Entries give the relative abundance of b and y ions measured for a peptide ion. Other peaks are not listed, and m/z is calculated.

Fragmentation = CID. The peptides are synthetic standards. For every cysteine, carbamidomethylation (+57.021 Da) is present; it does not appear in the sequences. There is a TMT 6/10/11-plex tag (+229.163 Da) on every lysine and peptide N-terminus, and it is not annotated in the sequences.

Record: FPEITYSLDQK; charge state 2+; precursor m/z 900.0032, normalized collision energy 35
	Mz 376.276 Int 0.090 (y1)
	Mz 377.239 Int 0.420 (b1)
	Mz 474.291 Int 0.020 (b2)
	Mz 504.334 Int 0.720 (y2)
	Mz 603.334 Int 0.220 (b3)
	Mz 619.361 Int 0.100 (y3)
	Mz 711.888 Int 0.080 (y10++)
	Mz 716.418 Int 0.130 (b4)
	Mz 732.445 Int 0.070 (y4)
	Mz 817.466 Int 0.110 (b5)
	Mz 819.477 Int 0.210 (y5)
	Mz 980.529 Int 0.080 (b6)
	Mz 982.541 Int 0.150 (y6)
	Mz 1067.561 Int 0.040 (b7)
	Mz 1083.588 Int 0.250 (y7)
	Mz 1180.645 Int 0.040 (b8)
	Mz 1196.672 Int 0.180 (y8)
	Mz 1295.672 Int 0.740 (b9)
	Mz 1325.715 Int 0.030 (y9)
	Mz 1422.768 Int 1.000 (y10)
	Mz 1423.731 Int 0.440 (b10)

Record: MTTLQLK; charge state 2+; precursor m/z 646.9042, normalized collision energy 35
	Mz 361.211 Int 0.540 (b1)
	Mz 376.276 Int 0.750 (y1)
	Mz 462.258 Int 0.340 (b2)
	Mz 489.360 Int 0.680 (y2)
	Mz 563.306 Int 0.460 (b3)
	Mz 617.418 Int 0.600 (y3)
	Mz 676.390 Int 0.470 (b4)
	Mz 730.502 Int 0.500 (y4)
	Mz 804.449 Int 0.810 (b5)
	Mz 831.550 Int 0.550 (y5)
	Mz 917.533 Int 0.450 (b6)
	Mz 932.598 Int 1.000 (y6)

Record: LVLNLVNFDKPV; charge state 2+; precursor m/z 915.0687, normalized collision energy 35
	Mz 343.254 Int 0.130 (b1)
	Mz 442.323 Int 0.170 (b2)
	Mz 555.407 Int 0.150 (b3)
	Mz 572.397 Int 0.430 (y3)
	Mz 669.450 Int 0.240 (b4)
	Mz 687.424 Int 0.060 (y4)
	Mz 782.534 Int 0.290 (b5)
	Mz 808.003 Int 1.000 (b10++)
	Mz 834.492 Int 0.100 (y5)
	Mz 856.529 Int 0.050 (b11++)
	Mz 881.602 Int 0.240 (b6)
	Mz 948.535 Int 0.200 (y6)
	Mz 995.645 Int 0.100 (b7)
	Mz 1047.604 Int 0.180 (y7)
	Mz 1142.714 Int 0.080 (b8)
	Mz 1160.688 Int 0.100 (y8)
	Mz 1257.740 Int 0.660 (b9)
	Mz 1274.731 Int 0.170 (y9)
	Mz 1387.815 Int 0.140 (y10)
	Mz 1486.883 Int 0.080 (y11)

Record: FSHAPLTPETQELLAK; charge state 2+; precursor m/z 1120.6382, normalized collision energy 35
	Mz 376.276 Int 0.070 (y1)
	Mz 377.239 Int 0.090 (b1)
	Mz 447.313 Int 0.100 (y2)
	Mz 464.271 Int 0.130 (b2)
	Mz 560.397 Int 0.070 (y3)
	Mz 601.330 Int 0.430 (b3)
	Mz 629.366 Int 0.010 (y9++)
	Mz 655.851 Int 0.010 (b10++)
	Mz 672.367 Int 0.680 (b4)
	Mz 673.481 Int 0.230 (y4)
	Mz 719.880 Int 0.010 (b11++)
	Mz 769.419 Int 0.020 (b5)
	Mz 784.958 Int 0.080 (y12++)
	Mz 802.524 Int 0.040 (y5)
	Mz 820.477 Int 0.020 (y13++)
	Mz 840.943 Int 0.030 (b13++)
	Mz 882.503 Int 0.130 (b6)
	Mz 889.006 Int 0.020 (y14++)
	Mz 897.485 Int 0.030 (b14++)
	Mz 930.582 Int 0.030 (y6)
	Mz 933.004 Int 0.040 (b15++)
	Mz 983.551 Int 0.140 (b7)
	Mz 1031.630 Int 0.110 (y7)
	Mz 1160.672 Int 0.010 (y8)
	Mz 1209.646 Int 0.050 (b9)
	Mz 1257.725 Int 0.580 (y9)
	Mz 1358.773 Int 0.140 (y10)
	Mz 1438.753 Int 0.020 (b11)
	Mz 1471.857 Int 0.030 (y11)
	Mz 1567.795 Int 0.070 (b12)
	Mz 1568.910 Int 1.000 (y12)
	Mz 1639.947 Int 0.170 (y13)
	Mz 1680.879 Int 0.040 (b13)
	Mz 1777.006 Int 0.050 (y14)
	Mz 1793.964 Int 0.050 (b14)
	Mz 1864.038 Int 0.030 (y15)
	Mz 1865.001 Int 0.070 (b15)

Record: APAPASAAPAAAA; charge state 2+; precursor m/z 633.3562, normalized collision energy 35
	Mz 301.207 Int 0.091 (b1)
	Mz 469.297 Int 0.273 (b3)
	Mz 471.256 Int 0.546 (y6)
	Mz 542.293 Int 0.091 (y7)
	Mz 724.419 Int 0.182 (b6)
	Mz 795.456 Int 1.000 (b7)
	Mz 797.415 Int 0.182 (y10)
	Mz 965.505 Int 0.091 (y12)

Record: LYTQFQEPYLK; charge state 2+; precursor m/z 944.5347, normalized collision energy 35
	Mz 343.254 Int 0.120 (b1)
	Mz 376.276 Int 0.180 (y1)
	Mz 489.360 Int 0.100 (y2)
	Mz 506.318 Int 0.170 (b2)
	Mz 607.365 Int 0.100 (b3)
	Mz 652.423 Int 0.040 (y3)
	Mz 691.880 Int 0.020 (y9++)
	Mz 735.424 Int 0.230 (b4)
	Mz 749.476 Int 1.000 (y4)
	Mz 878.518 Int 0.190 (y5)
	Mz 882.492 Int 0.210 (b5)
	Mz 1006.577 Int 0.140 (y6)
	Mz 1010.551 Int 0.270 (b6)
	Mz 1139.593 Int 0.670 (b7)
	Mz 1153.646 Int 0.210 (y7)
	Mz 1236.646 Int 0.020 (b8)
	Mz 1281.704 Int 0.090 (y8)
	Mz 1382.752 Int 0.170 (y9)
	Mz 1399.710 Int 0.080 (b9)
	Mz 1512.794 Int 0.100 (b10)
	Mz 1545.815 Int 0.130 (y10)

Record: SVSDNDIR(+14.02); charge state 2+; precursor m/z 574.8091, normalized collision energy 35
	Mz 189.135 Int 0.170 (y1)
	Mz 302.219 Int 0.640 (y2)
	Mz 317.202 Int 0.060 (b1)
	Mz 416.271 Int 0.080 (b2)
	Mz 417.246 Int 0.050 (y3)
	Mz 503.303 Int 0.080 (b3)
	Mz 531.289 Int 0.380 (y4)
	Mz 618.330 Int 0.410 (b4)
	Mz 646.315 Int 0.020 (y5)
	Mz 732.373 Int 0.050 (b5)
	Mz 733.348 Int 0.110 (y6)
	Mz 832.416 Int 0.050 (y7)
	Mz 847.399 Int 1.000 (b6)
	Mz 960.484 Int 0.290 (b7)

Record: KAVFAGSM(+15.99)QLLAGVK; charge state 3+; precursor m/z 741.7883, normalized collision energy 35
	Mz 329.736 Int 0.010 (b2++)
	Mz 358.747 Int 0.010 (y5++)
	Mz 376.276 Int 0.320 (y1)
	Mz 379.270 Int 0.030 (b3++)
	Mz 452.805 Int 0.040 (b4++)
	Mz 475.344 Int 0.140 (y2)
	Mz 488.323 Int 0.050 (b5++)
	Mz 516.834 Int 0.040 (b6++)
	Mz 532.366 Int 0.690 (y3)
	Mz 552.836 Int 0.010 (y8++)
	Mz 560.350 Int 0.080 (b7++)
	Mz 587.428 Int 0.040 (b1)
	Mz 603.403 Int 0.660 (y4)
	Mz 624.863 Int 0.030 (y10++)
	Mz 633.868 Int 0.160 (b8++)
	Mz 658.465 Int 0.100 (b2)
	Mz 660.381 Int 0.020 (y11++)
	Mz 697.897 Int 0.450 (b9++)
	Mz 716.487 Int 0.500 (y5)
	Mz 733.916 Int 0.030 (y12++)
	Mz 754.439 Int 0.700 (b10++)
	Mz 757.534 Int 0.200 (b3)
	Mz 810.981 Int 1.000 (b11++)
	Mz 829.571 Int 0.130 (y6)
	Mz 846.500 Int 0.900 (b12++)
	Mz 875.010 Int 0.280 (b13++)
	Mz 904.602 Int 0.050 (b4)
	Mz 924.544 Int 0.270 (b14++)
	Mz 957.629 Int 0.060 (y7)
	Mz 975.639 Int 0.060 (b5)
	Mz 1032.661 Int 0.080 (b6)
	Mz 1119.693 Int 0.040 (b7)
	Mz 1248.718 Int 0.020 (y10)
	Mz 1266.728 Int 0.020 (b8)

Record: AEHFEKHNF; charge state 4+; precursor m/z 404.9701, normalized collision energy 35
	Mz 166.086 Int 0.030 (y1)
	Mz 280.129 Int 0.070 (y2)
	Mz 284.158 Int 0.160 (b3++)
	Mz 301.207 Int 0.010 (b1)
	Mz 350.857 Int 0.030 (y6+++)
	Mz 357.692 Int 0.040 (b4++)
	Mz 387.727 Int 0.040 (y4++)
	Mz 396.543 Int 0.060 (y7+++)
	Mz 422.214 Int 0.060 (b5++)
	Mz 430.250 Int 0.150 (b2)
	Mz 446.584 Int 0.870 (b7+++)
	Mz 452.248 Int 0.150 (y5++)
	Mz 484.598 Int 1.000 (b8+++)
	Mz 525.782 Int 0.190 (y6++)
	Mz 567.309 Int 0.060 (b3)
	Mz 600.843 Int 0.070 (b6++)

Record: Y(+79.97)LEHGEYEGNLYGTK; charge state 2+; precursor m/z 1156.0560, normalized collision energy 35
	Mz 376.276 Int 0.170 (y1)
	Mz 473.200 Int 0.230 (b1)
	Mz 477.323 Int 0.100 (y2)
	Mz 534.345 Int 0.440 (y3)
	Mz 555.803 Int 0.020 (y8++)
	Mz 586.284 Int 0.160 (b2)
	Mz 601.260 Int 0.020 (b7++)
	Mz 697.408 Int 0.380 (y4)
	Mz 715.327 Int 0.570 (b3)
	Mz 730.367 Int 0.020 (y11++)
	Mz 751.314 Int 0.030 (b10++)
	Mz 798.896 Int 0.040 (y12++)
	Mz 807.856 Int 0.030 (b11++)
	Mz 810.492 Int 0.280 (y5)
	Mz 852.385 Int 0.590 (b4)
	Mz 863.418 Int 0.030 (y13++)
	Mz 909.407 Int 0.170 (b5)
	Mz 917.898 Int 0.030 (b13++)
	Mz 919.960 Int 0.060 (y14++)
	Mz 924.535 Int 0.140 (y6)
	Mz 968.422 Int 0.020 (b14++)
	Mz 981.557 Int 1.000 (y7)
	Mz 1038.449 Int 0.710 (b6)
	Mz 1110.599 Int 0.370 (y8)
	Mz 1201.513 Int 0.300 (b7)
	Mz 1273.663 Int 0.530 (y9)
	Mz 1330.555 Int 0.750 (b8)
	Mz 1387.577 Int 0.130 (b9)
	Mz 1402.705 Int 0.140 (y10)
	Mz 1459.727 Int 0.820 (y11)
	Mz 1501.620 Int 0.220 (b10)
	Mz 1596.786 Int 0.560 (y12)
	Mz 1614.704 Int 0.230 (b11)
	Mz 1725.828 Int 0.090 (y13)
	Mz 1777.767 Int 0.340 (b12)
	Mz 1834.789 Int 0.070 (b13)
	Mz 1838.912 Int 0.150 (y14)
	Mz 1935.836 Int 0.030 (b14)

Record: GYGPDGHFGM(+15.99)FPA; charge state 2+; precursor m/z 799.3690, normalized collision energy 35
	Mz 334.176 Int 0.040 (y3)
	Mz 450.255 Int 0.030 (b2)
	Mz 457.222 Int 0.050 (b7++)
	Mz 507.276 Int 0.020 (b3)
	Mz 530.756 Int 0.050 (b8++)
	Mz 538.233 Int 0.050 (y5)
	Mz 546.234 Int 0.010 (y10++)
	Mz 559.267 Int 0.140 (b9++)
	Mz 604.329 Int 0.010 (b4)
	Mz 632.785 Int 0.580 (b10++)
	Mz 656.277 Int 0.020 (y12++)
	Mz 685.301 Int 0.080 (y6)
	Mz 706.319 Int 1.000 (b11++)
	Mz 719.356 Int 0.280 (b5)
	Mz 754.845 Int 0.070 (b12++)
	Mz 776.378 Int 0.120 (b6)
	Mz 822.360 Int 0.010 (y7)
	Mz 879.382 Int 0.100 (y8)
	Mz 913.437 Int 0.200 (b7)
	Mz 1060.505 Int 0.110 (b8)
	Mz 1117.526 Int 0.020 (b9)
	Mz 1148.483 Int 0.010 (y11)
	Mz 1264.562 Int 0.030 (b10)
	Mz 1411.630 Int 0.020 (b11)

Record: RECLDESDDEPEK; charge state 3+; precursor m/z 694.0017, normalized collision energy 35
	Mz 258.161 Int 0.010 (b2++)
	Mz 301.689 Int 0.120 (y3++)
	Mz 338.176 Int 0.020 (b3++)
	Mz 376.276 Int 0.150 (y1)
	Mz 386.271 Int 0.010 (b1)
	Mz 394.718 Int 0.020 (b4++)
	Mz 452.231 Int 0.620 (b5++)
	Mz 505.318 Int 0.080 (y2)
	Mz 515.314 Int 0.020 (b2)
	Mz 516.753 Int 0.190 (b6++)
	Mz 560.269 Int 0.050 (b7++)
	Mz 602.371 Int 0.730 (y3)
	Mz 617.782 Int 0.570 (b8++)
	Mz 646.788 Int 0.010 (y9++)
	Mz 675.345 Int 1.000 (b3)
	Mz 731.414 Int 0.410 (y4)
	Mz 739.817 Int 0.560 (b10++)
	Mz 788.429 Int 0.030 (b4)
	Mz 846.441 Int 0.240 (y5)
	Mz 847.867 Int 0.080 (y12++)
	Mz 852.865 Int 0.060 (b12++)
	Mz 903.456 Int 0.030 (b5)
	Mz 961.468 Int 0.080 (y6)
	Mz 1032.498 Int 0.020 (b6)
	Mz 1048.500 Int 0.060 (y7)
	Mz 1177.542 Int 0.150 (y8)
	Mz 1234.557 Int 0.010 (b8)
	Mz 1349.584 Int 0.030 (b9)
	Mz 1478.627 Int 0.050 (b10)